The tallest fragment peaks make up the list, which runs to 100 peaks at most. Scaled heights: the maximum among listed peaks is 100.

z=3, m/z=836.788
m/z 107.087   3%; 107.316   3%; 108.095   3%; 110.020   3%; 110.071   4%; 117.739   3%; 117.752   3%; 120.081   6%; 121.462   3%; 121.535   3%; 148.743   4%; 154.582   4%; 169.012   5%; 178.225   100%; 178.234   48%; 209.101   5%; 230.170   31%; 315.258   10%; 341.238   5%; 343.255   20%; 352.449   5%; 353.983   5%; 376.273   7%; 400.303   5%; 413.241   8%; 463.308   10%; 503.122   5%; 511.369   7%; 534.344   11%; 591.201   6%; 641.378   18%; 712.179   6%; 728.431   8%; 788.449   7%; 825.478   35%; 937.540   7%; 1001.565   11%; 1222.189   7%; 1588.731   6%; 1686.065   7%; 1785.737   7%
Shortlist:
1. (tmt)-IPSNFVNPEDLDIPGHASK(tmt), 99%
Explained intensity: 41%
Backbone bonds with an ion: 9 of 18
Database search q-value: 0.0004
Protein: Tyrosine-protein phosphatase non-receptor type 7 (Ptpn7, P49445)
Residues the ladder does not order: P2-N4, V6-N7, P8-I13, G15-H16
Peaks accounted for:
- 110.071: imm H
- 120.081: imm F
- 230.170: intact tag
- 315.258: a1
- 343.255: b1
- 376.273: y1
- 413.241: y6^2+
- 463.308: y2
- 534.344: y3
- 641.378: b4
- 728.431: y5
- 788.449: b5
- 825.478: y6
- 1001.565: b7

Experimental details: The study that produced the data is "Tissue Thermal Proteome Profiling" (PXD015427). Sample from Rattus norvegicus. The peptides result from digestion with trypsin. Spectra were recorded on Q Exactive using HCD fragmentation.